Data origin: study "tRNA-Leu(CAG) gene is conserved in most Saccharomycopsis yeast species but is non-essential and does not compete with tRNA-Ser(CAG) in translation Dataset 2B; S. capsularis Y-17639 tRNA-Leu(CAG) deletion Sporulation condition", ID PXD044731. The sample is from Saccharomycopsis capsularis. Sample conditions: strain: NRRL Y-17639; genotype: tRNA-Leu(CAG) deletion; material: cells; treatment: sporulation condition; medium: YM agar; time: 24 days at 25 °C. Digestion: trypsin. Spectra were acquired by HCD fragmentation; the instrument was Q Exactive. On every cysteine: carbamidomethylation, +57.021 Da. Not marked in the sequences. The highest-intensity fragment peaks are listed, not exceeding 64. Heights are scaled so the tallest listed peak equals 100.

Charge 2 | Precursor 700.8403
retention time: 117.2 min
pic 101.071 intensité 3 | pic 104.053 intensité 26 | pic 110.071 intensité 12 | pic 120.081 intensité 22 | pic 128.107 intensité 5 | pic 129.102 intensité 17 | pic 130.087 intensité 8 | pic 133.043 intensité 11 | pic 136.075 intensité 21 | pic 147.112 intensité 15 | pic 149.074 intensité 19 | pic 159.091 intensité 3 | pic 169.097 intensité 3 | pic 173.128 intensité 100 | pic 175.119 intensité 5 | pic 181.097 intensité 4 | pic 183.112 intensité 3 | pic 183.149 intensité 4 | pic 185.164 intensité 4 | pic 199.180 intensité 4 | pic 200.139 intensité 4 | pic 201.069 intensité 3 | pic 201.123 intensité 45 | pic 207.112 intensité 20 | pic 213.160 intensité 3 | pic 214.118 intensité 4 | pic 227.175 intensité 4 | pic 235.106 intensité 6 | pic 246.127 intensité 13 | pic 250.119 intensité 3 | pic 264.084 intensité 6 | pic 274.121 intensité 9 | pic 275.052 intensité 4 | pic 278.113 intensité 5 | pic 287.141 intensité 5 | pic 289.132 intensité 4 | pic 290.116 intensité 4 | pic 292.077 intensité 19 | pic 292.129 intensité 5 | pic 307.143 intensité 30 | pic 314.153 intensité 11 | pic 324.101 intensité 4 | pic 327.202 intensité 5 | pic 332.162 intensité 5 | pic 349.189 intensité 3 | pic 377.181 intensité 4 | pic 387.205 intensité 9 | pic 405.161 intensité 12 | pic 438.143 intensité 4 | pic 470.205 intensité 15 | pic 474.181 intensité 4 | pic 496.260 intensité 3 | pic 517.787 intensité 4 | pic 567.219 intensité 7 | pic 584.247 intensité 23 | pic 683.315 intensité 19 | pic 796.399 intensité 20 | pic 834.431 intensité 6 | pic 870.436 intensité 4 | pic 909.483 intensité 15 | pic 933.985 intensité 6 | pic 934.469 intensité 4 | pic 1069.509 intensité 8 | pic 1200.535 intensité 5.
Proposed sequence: SIMCLLVNYCK, probability 99%
PTMs: only the fixed ones | Calculated mass: 1399.6662 Da | Error: -0.1 ppm | Explained intensity: 76% | Backbone bonds with an ion: 9 of 10 | Source protein: Dynamin-related GTPase (DASC09_001610, A0AAV5QE43) | Order taken from the database: S1-I2
Annotated peaks: a2 = 173.128 | b2 = 201.123 | y2 = 307.143 | M immonium = 104.053 | y4 = 584.247 | Y immonium = 136.075 | y6 = 796.399 | y5 = 683.315 | int(MC) = 292.077 | y1-18 = 129.102 | y3 = 470.205 | y7 = 909.483 | y1 = 147.112 | int(CL-28) = 246.127 | int(IMC) = 405.161 | C(cam) immonium = 133.043 | b3-18 = 314.153 | int(CLL) = 387.205 | int(CL) = 274.121 | y8 = 1069.509 | y1-17 = 130.087 | y4-17 = 567.219 | int(MC-28) = 264.084 | int(LVN) = 327.202 | b3 = 332.162 | int(NY) = 278.113 | y2-18 = 289.132 | int(LL-28) = 199.180 | int(NYC) = 438.143 | int(VN) = 214.118 | int(VNY) = 377.181 | int(YC) = 324.101 | int(LV-28) = 185.164 | y2-17 = 290.116 | int(LL) = 227.175 | b4-18 = 474.181 | int(LV) = 213.160 | int(NY-28) = 250.119 | b2-18 = 183.112